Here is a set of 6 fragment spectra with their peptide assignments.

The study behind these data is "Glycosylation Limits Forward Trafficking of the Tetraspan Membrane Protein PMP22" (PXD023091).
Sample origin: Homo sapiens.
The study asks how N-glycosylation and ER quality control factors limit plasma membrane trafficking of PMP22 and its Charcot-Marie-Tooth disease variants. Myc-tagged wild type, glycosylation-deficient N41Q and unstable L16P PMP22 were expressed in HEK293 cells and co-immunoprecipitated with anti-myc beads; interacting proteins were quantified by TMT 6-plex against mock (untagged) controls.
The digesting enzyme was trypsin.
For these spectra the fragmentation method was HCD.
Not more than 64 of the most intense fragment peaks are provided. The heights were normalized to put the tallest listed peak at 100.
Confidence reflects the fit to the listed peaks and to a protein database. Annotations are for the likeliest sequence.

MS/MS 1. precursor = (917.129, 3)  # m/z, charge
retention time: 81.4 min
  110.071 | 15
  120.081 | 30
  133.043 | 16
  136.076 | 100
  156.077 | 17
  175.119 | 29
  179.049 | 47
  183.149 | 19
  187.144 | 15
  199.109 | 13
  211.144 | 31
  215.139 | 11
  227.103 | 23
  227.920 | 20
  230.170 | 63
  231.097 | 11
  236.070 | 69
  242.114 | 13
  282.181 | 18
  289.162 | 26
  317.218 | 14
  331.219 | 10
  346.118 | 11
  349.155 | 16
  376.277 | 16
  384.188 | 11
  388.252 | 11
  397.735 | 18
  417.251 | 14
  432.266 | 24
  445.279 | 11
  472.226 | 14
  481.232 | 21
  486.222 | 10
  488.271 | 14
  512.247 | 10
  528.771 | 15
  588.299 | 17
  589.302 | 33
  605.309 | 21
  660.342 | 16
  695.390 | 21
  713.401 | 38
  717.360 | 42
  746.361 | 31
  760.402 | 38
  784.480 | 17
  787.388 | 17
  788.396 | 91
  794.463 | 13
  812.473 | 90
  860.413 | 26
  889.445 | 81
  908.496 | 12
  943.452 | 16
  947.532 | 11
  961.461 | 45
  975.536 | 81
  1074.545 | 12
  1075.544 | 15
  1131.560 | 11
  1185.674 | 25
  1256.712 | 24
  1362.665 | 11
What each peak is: y1 (179.05); y2 (236.07); y3 (349.16); b1 (331.22); b2 (432.27); b5 (713.40); b6 (812.47); b7 (975.54); b9 (1185.67); b10 (1256.71); b5-H2O (695.39); b6-H2O (794.46); a6 (784.48); int. PGS (242.11); int. PLA (282.18); int. PGSAA (384.19); int. PGSAAQ (512.25); imm. C(cam) (133.04); imm. Y (136.08); whole tag (230.17)
Best candidate: [+229.1629]-TTPPSVYPLAPGSAAQTNSMVTLGC[+57.0215]
Assignment confidence: fairly high, 90%
Intensity explained: 42%

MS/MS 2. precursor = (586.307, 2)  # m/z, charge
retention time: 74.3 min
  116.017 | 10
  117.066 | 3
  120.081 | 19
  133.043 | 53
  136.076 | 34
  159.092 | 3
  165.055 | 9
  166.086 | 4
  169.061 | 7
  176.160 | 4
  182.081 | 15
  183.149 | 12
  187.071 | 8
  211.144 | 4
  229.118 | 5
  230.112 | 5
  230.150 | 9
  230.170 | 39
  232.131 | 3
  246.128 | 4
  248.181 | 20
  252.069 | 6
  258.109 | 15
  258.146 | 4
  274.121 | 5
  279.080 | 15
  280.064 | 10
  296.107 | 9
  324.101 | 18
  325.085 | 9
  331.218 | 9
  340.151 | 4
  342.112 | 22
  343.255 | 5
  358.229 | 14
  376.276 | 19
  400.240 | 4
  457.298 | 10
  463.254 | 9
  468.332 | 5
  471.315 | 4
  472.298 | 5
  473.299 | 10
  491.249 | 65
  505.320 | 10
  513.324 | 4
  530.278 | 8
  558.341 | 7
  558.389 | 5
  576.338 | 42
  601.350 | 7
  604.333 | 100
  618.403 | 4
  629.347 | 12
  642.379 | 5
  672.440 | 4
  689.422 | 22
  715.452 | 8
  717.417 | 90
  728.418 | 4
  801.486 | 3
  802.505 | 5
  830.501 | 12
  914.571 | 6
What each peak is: y1 (182.08); y2 (342.11); b1 (331.22); b2 (491.25); b3 (604.33); b4 (717.42); b5 (830.50); y2-H2O (324.10); a2 (463.25); a3 (576.34); a4 (689.42); a5 (802.51); int. C[+57.0215]L-CO (246.13); int. C[+57.0215]L (274.12); imm. C(cam) (133.04); imm. Y (136.08); whole tag (230.17)
Best candidate: [+229.1629]-TC[+57.0215]LLIC[+57.0215]Y
Assignment confidence: high, 99%
Intensity explained: 60%; Protein: Rho-related GTP-binding protein RhoG (RHOG, P84095); Protein positions: 17-23

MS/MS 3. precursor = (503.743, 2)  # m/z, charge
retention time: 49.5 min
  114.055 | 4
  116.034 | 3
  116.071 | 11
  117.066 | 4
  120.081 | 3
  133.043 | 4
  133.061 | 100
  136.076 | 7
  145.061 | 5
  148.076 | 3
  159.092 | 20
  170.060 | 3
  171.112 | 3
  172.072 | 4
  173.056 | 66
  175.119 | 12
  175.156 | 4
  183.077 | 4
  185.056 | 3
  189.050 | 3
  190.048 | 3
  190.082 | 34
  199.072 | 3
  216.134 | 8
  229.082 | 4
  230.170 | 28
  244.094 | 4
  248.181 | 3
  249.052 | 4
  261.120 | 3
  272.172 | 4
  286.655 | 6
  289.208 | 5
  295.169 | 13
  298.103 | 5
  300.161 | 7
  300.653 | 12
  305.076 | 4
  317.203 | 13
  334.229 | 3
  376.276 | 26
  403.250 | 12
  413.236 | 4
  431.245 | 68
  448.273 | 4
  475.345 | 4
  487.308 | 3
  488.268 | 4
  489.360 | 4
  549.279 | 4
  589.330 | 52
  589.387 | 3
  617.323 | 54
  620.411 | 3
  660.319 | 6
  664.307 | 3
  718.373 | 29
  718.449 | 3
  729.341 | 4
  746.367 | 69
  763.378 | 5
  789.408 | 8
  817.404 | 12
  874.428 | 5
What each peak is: y1 (133.06); y2 (190.08); y3 (261.12); b1 (317.20); b2 (431.25); b3 (617.32); b4 (746.37); b5 (817.40); b6 (874.43); y1-NH3 (116.03); y2-H2O (172.07); y2-NH3 (173.06); y3-NH3 (244.09); b2-H2O (413.24); b4-NH3 (729.34); a1 (289.21); a2 (403.25); a3 (589.33); a4 (718.37); a5 (789.41); imm. W (159.09); whole tag (230.17)
Best candidate: [+229.1629]-SNWEAGN
Assignment confidence: high, 98%
Intensity explained: 73%

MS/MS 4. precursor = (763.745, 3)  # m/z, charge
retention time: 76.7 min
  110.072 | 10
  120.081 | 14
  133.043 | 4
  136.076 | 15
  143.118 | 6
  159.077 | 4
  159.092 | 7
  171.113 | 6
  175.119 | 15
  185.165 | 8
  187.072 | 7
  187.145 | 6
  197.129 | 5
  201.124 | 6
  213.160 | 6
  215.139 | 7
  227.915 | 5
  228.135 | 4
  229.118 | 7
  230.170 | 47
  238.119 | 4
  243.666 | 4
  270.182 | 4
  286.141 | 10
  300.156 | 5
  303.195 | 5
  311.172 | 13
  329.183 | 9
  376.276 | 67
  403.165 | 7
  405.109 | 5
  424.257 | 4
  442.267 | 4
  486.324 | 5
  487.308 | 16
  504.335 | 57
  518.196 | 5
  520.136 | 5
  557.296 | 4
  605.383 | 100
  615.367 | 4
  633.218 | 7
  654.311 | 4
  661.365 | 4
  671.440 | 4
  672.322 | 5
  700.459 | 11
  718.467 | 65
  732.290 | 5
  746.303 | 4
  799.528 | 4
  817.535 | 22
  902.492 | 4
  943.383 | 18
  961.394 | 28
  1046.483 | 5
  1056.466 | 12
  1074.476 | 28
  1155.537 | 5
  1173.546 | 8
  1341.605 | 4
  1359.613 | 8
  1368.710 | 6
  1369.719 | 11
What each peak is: y1 (376.28); y2 (504.34); y3 (605.38); y3 2+ (303.20); y4 (718.47); y5 (817.54); b2 (171.11); b3 (228.14); b4 (329.18); b5 (442.27); b6 (557.30); b7 (672.32); b9 (961.39); b10 (1074.48); b11 (1173.55); b13 (1359.61); y2-H2O (486.32); y2-NH3 (487.31); y4-H2O (700.46); y5-H2O (799.53); b4-H2O (311.17); b5-H2O (424.26); b7-H2O (654.31); b9-H2O (943.38); b10-H2O (1056.47); b11-H2O (1155.54); b13-H2O (1341.61); a2 (143.12); a10 (1046.48); int. GT (159.08); int. LV-CO (185.17); int. EG (187.07); int. TI-CO (187.15); int. TI-H2O (197.13); int. ID-CO (201.12); int. LV (213.16); int. TI (215.14); int. ID (229.12); int. GLV (270.18); int. VEG (286.14); int. EGL (300.16); int. C[+57.0215]EL (403.17); int. DC[+57.0215]E (405.11); int. DC[+57.0215]EL (518.20); int. DDC[+57.0215]E (520.14); imm. C(cam) (133.04); whole tag (230.17)
Best candidate: LGGTIDDC[+57.0215]ELVEGLVLTQK[+229.1629]
Assignment confidence: high, 99%
Intensity explained: 84%; Protein: T-complex protein 1 subunit delta (CCT4, P50991); Protein positions: 214-232

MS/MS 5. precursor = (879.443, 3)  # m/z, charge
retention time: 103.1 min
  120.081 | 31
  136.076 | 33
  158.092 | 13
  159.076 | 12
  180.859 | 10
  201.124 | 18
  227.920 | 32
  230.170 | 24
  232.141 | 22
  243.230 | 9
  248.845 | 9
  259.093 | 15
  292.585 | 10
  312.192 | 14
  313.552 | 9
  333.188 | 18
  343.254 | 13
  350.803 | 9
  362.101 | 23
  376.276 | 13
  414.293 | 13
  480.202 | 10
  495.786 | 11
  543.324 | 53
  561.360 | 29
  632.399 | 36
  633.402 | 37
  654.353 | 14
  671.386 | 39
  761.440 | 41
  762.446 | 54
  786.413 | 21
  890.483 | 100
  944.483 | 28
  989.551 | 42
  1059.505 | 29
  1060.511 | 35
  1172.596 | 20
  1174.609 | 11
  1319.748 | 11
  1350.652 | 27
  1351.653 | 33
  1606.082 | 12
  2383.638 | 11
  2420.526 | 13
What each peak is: y2 (232.14); y3 (333.19); y5 (543.32); y6 (671.39); y7 (786.41); y9 (944.48); y10 (1059.51); y11 (1172.60); b1 (343.25); b2 (414.29); b3 (561.36); b4 (632.40); b5 (761.44); b6 (890.48); b7 (989.55); b10 (1350.65); y1-NH3 (158.09); y6-NH3 (654.35); int. SA (159.08); int. EE (259.09); int. PLT (312.19); int. MDD (362.10); imm. F (120.08); whole tag (230.17); b4 isotope (633.40); b5 isotope (762.45); y10 isotope (1060.51); b10 isotope (1351.65)
Best candidate: [+229.1629]-LAFAEEVMDDILDSADQPLTGR isolated at M+1
Assignment confidence: high, 99%
Intensity explained: 78%; Protein: DNA-directed RNA polymerase, mitochondrial (POLRMT, O00411); Protein positions: 861-882

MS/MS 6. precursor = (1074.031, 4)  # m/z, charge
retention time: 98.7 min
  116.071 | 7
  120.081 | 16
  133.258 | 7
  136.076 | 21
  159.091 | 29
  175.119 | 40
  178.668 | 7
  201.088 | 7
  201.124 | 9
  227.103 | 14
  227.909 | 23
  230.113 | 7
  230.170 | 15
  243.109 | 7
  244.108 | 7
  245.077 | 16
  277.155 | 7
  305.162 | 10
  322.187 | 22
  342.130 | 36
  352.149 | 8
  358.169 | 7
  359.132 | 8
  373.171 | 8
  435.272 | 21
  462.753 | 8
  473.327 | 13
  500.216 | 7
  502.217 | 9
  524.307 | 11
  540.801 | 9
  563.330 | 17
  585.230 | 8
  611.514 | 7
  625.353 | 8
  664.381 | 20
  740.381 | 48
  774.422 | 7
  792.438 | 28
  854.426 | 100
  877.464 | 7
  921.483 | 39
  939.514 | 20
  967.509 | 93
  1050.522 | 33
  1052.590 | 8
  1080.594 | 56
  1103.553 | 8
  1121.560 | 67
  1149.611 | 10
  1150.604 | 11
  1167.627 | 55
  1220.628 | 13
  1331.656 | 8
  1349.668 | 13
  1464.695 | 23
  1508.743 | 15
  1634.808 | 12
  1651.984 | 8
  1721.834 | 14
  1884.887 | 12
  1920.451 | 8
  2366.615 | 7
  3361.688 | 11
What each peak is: y1 (175.12); y2 (322.19); y3 (435.27); y4 (563.33); y5 (664.38); y6 (792.44); y7 (921.48); y8 (1050.52); y9 (1121.56); y10 (1220.63); y11 (1349.67); y12 (1464.70); y14 (1634.81); y15 (1721.83); y16 (1884.89); b2 (524.31); b3 (625.35); b4 (740.38); b5 (854.43); b6 (967.51); b7 (1080.59); b8 (1167.63); b11 (1508.74); y2-NH3 (305.16); y6-H2O (774.42); y9-H2O (1103.55); y11-H2O (1331.66); b8-H2O (1149.61); b8-NH3 (1150.60); a6 (939.51); int. AE (201.09); int. LS (201.12); int. PE (227.10); int. QT (230.11); int. QN (243.11); int. WG (244.11); int. ED (245.08); int. LY (277.16); int. PED (342.13); int. SGLD (373.17); int. PEDWG (585.23); imm. F (120.08); imm. Y (136.08); imm. W (159.09); whole tag (230.17)
Best candidate: [+229.1629]-FFTDNLLSPEDWGLQNSTLYSGLDEVAEEQTQLFR isolated at M+1
Assignment confidence: high, 98%
Intensity explained: 86%; Protein: Cyclic AMP-dependent transcription factor ATF-6 beta (ATF6B, Q99941); Protein positions: 16-50